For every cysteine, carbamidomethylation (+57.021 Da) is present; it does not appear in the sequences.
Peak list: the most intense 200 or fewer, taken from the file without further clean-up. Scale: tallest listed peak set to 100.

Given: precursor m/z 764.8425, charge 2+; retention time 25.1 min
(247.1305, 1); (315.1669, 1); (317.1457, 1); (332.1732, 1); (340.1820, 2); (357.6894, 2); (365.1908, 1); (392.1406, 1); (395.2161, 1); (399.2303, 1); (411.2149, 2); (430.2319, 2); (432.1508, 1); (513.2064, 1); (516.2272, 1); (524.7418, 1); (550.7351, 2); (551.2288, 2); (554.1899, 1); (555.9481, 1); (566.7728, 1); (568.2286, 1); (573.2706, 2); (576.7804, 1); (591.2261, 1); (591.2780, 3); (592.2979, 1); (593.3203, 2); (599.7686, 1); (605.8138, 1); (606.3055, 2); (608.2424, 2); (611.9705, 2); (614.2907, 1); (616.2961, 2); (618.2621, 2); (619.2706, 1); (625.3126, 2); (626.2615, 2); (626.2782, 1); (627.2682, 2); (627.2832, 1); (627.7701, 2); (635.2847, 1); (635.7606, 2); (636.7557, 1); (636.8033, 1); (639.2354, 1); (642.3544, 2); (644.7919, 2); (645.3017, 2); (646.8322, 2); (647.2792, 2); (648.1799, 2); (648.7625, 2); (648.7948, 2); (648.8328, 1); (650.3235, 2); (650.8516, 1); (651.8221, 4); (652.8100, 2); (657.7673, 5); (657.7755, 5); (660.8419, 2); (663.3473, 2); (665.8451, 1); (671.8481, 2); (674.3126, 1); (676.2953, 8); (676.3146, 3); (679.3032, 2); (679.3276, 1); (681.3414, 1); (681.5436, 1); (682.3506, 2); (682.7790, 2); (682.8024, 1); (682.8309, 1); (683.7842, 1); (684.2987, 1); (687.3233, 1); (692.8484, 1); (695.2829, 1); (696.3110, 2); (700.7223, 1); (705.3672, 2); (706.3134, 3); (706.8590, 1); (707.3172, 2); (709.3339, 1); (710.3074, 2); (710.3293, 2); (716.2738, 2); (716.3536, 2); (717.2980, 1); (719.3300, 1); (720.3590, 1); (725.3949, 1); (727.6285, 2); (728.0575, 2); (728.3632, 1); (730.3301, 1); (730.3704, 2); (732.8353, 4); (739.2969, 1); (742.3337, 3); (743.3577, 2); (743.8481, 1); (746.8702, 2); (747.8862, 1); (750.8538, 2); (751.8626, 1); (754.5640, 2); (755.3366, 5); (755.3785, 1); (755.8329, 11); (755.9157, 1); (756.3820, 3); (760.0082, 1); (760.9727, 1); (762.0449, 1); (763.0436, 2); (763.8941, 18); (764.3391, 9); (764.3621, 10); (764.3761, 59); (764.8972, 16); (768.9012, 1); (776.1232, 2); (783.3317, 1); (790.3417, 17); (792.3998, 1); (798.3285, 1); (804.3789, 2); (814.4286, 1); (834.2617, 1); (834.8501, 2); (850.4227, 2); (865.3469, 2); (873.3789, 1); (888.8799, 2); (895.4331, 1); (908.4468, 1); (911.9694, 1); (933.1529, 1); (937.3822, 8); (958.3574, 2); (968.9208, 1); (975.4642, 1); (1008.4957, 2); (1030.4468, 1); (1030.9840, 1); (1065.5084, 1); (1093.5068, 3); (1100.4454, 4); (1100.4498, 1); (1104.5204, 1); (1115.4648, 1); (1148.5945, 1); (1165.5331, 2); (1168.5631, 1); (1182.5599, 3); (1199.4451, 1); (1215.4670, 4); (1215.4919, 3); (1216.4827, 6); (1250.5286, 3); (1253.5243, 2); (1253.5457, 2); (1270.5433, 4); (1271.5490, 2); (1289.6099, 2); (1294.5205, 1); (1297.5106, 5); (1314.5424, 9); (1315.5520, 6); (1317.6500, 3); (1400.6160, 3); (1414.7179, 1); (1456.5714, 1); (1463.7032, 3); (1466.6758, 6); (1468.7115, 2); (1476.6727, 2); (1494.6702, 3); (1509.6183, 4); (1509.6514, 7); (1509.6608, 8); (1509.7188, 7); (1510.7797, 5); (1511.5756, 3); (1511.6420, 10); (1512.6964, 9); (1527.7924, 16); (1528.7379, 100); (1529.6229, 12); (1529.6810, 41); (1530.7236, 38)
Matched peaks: 676.2953 -> y6+, 790.3417 -> y7+, 937.3822 -> y8+, 1100.4454 -> y9+, 550.7351 -> y9++, 1215.4670 -> y10+, 608.2424 -> y10++, 1314.5424 -> y11+, 657.7755 -> y11++, 592.2979 -> b5+, 1253.5243 -> b11+, 873.3789 -> y8-CH4SO+, 1297.5106 -> y11-NH3+, 648.7625 -> y11-H2O++, 755.8329 -> p-H2O++, 1315.5520 -> y11+ isotope
Suggested sequence: TLVDYM(ox)NGNNDTR
Confidence: 0.99
Modifications: oxidation on M6
Elemental formula: C61H97N19O25S
Precursor error: +5.3 ppm
Bond coverage: 7 of 12
Measured neutral mass: 1527.670 Da
Order not fixed by the main ion series: T1-L2, G8-D11, T12-R13

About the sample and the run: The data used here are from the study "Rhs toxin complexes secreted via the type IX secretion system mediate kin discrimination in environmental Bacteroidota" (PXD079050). The sample was prepared from Chryseobacterium nematophagum. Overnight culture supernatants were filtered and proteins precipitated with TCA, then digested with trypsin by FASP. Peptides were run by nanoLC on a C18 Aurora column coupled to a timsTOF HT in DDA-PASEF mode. Recorded for this sample: material: culture supernatant (secreted proteins); time: overnight culture; extract: TCA precipitation. Proteolytic enzyme: trypsin. Source instrument: timsTOF HT.